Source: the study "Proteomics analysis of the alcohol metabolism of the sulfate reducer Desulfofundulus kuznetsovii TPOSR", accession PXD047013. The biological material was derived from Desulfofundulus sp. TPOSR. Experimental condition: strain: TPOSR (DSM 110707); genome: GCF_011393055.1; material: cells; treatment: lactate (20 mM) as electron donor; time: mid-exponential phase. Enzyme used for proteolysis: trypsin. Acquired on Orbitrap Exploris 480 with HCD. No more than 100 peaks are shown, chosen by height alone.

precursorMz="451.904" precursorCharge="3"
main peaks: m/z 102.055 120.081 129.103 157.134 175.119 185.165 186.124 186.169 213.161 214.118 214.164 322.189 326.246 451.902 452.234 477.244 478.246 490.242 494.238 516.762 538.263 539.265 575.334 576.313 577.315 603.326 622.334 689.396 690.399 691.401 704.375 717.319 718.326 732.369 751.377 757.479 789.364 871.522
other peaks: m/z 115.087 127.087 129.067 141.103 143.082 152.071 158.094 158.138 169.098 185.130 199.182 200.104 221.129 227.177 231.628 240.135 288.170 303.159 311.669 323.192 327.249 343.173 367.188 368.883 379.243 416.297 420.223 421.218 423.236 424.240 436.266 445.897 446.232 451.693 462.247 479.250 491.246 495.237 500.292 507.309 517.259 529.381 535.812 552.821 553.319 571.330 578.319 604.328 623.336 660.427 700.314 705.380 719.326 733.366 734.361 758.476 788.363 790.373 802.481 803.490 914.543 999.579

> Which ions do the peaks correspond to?
* 175.119 = y1 +R
* 322.189 = y2 +F
* 494.238 = y4 +GD
* 622.334 = y5 +K
* 311.669 = y5 2+
* 751.377 = y6 +E
* 343.173 = b3 +GRE
* 490.242 = b4 +F
* 603.326 = b5 +L
* 732.369 = b6 +E
* 516.762 = b9 2+ +KGD
* 158.094 = y1-NH3
* 303.159 = y5-NH3 2+
* 367.188 = y6-H2O 2+
* 462.247 = a4
* 575.334 = a5
* 704.375 = a6
* 445.897 = parent-H2O 3+
* 451.902 = parent 3+
* 102.055 = E immonium
* 120.081 = F immonium
* 323.192 = y2 isotope
* 446.232 = parent-H2O 3+ isotope
* 452.234 = parent 3+ isotope
* 491.246 = b4 isotope
* 495.237 = y4 isotope
* 517.259 = b9 2+ isotope
* 604.328 = b5 isotope
* 623.336 = y5 isotope
* 705.380 = a6 isotope
* 733.366 = b6 isotope

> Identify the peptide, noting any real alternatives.
GREFLEKGDFR
How sure: 99%

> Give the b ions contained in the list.
b3, b4, b5, b6 and b9.

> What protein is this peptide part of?
Tetratricopeptide repeat-containing protein (SAMN02745219_01512, A0A1M6FQ53, Desulfofundulus thermosubterraneus), residues 13 to 23.

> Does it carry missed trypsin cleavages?
2, after R2 and K7.